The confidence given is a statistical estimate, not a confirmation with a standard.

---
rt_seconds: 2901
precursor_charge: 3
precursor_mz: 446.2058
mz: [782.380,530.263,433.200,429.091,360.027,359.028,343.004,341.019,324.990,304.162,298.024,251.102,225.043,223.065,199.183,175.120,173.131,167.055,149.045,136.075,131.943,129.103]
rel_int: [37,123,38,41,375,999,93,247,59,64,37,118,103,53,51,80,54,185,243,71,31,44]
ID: DYASIDAAPEER, strong
Chemical formula: C56H85N15O23
Explained intensity: 16%
Cleavages seen: 4 of 11
Protein match: Elongation factor Tu (tuf, Q04N79)
Position in protein: 49-60
Organism: Streptococcus pneumoniae
Ions assigned:
136.075 imm(Y)
175.120 y1+
251.102 a2+
304.162 y2+
433.200 y3+
530.263 y4+

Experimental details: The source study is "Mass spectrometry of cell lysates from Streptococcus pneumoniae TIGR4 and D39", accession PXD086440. Species in the dataset: Streptococcus pneumoniae TIGR4 and Streptococcus pneumoniae D39. The protease here was trypsin. Acquisition was done on Q Exactive HF.